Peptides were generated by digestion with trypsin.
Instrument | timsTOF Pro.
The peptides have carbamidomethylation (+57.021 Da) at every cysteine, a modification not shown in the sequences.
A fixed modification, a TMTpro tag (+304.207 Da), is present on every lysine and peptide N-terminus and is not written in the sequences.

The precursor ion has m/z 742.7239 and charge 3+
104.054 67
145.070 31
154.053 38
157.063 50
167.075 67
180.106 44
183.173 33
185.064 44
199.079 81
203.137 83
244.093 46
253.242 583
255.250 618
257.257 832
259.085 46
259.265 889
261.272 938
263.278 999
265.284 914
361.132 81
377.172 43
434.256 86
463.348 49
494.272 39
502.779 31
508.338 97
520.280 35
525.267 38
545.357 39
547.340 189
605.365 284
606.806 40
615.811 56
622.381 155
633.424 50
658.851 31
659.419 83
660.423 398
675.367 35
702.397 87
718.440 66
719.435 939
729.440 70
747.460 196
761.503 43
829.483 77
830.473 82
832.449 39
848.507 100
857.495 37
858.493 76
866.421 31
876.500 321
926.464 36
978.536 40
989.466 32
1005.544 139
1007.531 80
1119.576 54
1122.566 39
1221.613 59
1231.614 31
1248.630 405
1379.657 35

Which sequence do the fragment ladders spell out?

The 3+ precursor ion, m/z 742.7239, has neutral mass 2225.150 Da.

The y series goes from the C-terminus, and its starting value is water plus a proton (19.018):
y2 508.338: +489.320 = perhaps G + K(+304.21) (order unknown)
y3 622.381: +114.043 = N
y4 719.435: +97.054 = P
y6 978.536: +259.101 = perhaps C(+57.02) + V, or M + Q (order unknown)
y8 1221.613: +243.077 = perhaps D + Q, or E + N (order unknown)
Interval from the last y ion to the full peptide (MH+): 1004.54 = a gap of unknown composition

b-ion ladder, read starting at the N-terminus, from a single proton (1.007):
b1 434.256: +433.249 = E with the terminal +304.21
b2 547.340: +113.084 = L/I
b3 660.423: +113.083 = L/I
b4 747.460: +87.037 = S
b5 876.500: +129.040 = E
b6 1005.544: +129.044 = E
b7 1119.576: +114.032 = N
b8 1248.630: +129.054 = E
b9 1379.657: +131.027 = M

The complement of y 719.435 lies 128.07 from b 1379.657: Q

Together the steps give ELLSEENEMQPN(489.320 Da), with each open stretch written as its mass. I and L are not distinguished.

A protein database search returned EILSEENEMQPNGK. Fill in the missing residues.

- GK[TMTpro]: calculated 489.324, observed 489.320
The peptide's calculated mass is 2225.149 Da.

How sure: confident
Peak labels: M immonium = 104.054, b1 = 434.256, y2 = 508.338, b2 = 547.340, y3-NH3 = 605.365, y3 = 622.381, b3 = 660.423, y4-NH3 = 702.397, y4 = 719.435, b4-H2O = 729.440, b4 = 747.460, y5-NH3 = 830.473, a5 = 848.507, b5-H2O = 858.493, b5 = 876.500, y6 = 978.536, b6 = 1005.544, b7 = 1119.576, y8 = 1221.613, b8-NH3 = 1231.614, b8 = 1248.630, b9 = 1379.657